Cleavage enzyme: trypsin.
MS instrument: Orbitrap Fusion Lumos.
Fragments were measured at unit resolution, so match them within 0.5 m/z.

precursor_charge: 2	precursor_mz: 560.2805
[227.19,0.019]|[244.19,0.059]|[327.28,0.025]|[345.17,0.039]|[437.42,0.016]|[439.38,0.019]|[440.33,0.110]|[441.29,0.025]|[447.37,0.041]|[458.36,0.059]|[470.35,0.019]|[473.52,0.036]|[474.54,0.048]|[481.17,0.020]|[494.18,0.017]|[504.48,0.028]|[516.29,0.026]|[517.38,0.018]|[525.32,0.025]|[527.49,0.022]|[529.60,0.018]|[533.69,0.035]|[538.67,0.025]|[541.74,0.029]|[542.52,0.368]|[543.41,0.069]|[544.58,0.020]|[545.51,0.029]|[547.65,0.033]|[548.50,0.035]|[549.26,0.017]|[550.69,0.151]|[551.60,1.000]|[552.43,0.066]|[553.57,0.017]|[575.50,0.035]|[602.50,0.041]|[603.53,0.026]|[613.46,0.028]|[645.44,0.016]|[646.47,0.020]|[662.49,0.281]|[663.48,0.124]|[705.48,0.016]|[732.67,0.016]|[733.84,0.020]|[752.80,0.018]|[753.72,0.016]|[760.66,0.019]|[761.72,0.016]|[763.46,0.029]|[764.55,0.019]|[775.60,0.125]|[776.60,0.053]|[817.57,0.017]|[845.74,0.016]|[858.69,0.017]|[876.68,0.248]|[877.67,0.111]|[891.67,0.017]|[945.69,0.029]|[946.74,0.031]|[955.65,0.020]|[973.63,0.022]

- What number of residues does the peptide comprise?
  Number of residues: 10.

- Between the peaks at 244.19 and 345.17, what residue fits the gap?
  A residue mass of 101.05, that of threonine (T), matches the observed gap of 100.98.

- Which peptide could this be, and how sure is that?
  DQTISADEIK
Confidence: secure, 99%

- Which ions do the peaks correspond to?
  551.60 = p-18(2+), 662.49 = y6, 876.68 = y8, 775.60 = y7, 663.48 = y6 13C, 877.67 = y8 13C, 440.33 = b4-18, 244.19 = b2, 458.36 = b4, 776.60 = y7 13C, 345.17 = b3, 575.50 = y5, 545.51 = b5, 504.48 = y4, 327.28 = b3-18, 973.63 = b9, 527.49 = b5-18

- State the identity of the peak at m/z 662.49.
  The peak at m/z 662.49 belongs to y6, i.e. the last 6 residues (SADEIK), charge 1+.

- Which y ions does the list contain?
  y4, y5, y6, y7 and y8.